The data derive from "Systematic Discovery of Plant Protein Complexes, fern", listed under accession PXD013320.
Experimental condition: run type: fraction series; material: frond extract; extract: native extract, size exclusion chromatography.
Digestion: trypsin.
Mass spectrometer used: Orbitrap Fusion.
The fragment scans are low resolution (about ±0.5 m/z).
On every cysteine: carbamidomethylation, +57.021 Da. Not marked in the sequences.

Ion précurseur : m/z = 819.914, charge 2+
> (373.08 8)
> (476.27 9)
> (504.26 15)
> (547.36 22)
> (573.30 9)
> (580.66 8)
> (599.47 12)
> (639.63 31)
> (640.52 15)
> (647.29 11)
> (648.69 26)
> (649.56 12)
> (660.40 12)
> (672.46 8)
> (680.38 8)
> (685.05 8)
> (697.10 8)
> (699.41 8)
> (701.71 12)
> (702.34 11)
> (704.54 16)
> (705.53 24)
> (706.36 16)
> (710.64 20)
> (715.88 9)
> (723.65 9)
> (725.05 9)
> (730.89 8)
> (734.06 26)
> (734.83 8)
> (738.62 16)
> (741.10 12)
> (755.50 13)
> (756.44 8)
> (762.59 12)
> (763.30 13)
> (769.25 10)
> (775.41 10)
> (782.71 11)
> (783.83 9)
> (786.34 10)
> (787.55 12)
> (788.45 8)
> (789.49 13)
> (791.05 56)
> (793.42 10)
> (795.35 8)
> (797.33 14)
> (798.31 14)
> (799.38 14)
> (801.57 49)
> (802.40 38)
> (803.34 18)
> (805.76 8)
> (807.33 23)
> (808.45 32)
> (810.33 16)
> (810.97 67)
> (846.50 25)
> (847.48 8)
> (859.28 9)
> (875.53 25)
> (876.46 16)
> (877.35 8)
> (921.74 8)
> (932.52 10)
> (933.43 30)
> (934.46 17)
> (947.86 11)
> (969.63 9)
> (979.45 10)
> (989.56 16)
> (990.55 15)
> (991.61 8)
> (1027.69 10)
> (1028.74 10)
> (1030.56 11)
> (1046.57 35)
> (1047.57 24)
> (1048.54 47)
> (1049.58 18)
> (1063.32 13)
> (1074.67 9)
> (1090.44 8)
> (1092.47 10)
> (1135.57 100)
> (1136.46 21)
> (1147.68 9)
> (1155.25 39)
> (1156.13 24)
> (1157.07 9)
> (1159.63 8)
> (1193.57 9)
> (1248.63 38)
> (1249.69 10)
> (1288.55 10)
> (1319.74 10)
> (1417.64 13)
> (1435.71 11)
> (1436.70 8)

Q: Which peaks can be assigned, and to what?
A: 1135.57 is y11, 810.97 is precursor-H2O²⁺, 1048.54 is y10, 1248.63 is y12, 933.43 is y9, 846.50 is y8, 547.36 is y5, 1136.46 is y11 13C, 1049.58 is y10 13C, 934.46 is y9 13C, 706.36 is b7, 504.26 is b5, 789.49 is y7, 660.40 is y6, 1435.71 is b14, 1030.56 is y10-H2O, 1249.69 is y12 13C, 979.45 is b10, 793.42 is b8, 1092.47 is b11, 775.41 is b8-H2O, 1319.74 is y13, 573.30 is b6-H2O, 1193.57 is b12, 476.27 is a5, 1436.70 is b14 13C, 847.48 is y8 13C

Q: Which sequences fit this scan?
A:
#1 FATALSDSGEITLEGK	very high, 99%

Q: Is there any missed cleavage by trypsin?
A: None.

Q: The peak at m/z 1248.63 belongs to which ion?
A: m/z: 1248.63 | Ion: y12 | Description: the last 12 residues (LSDSGEITLEGK), charge 1+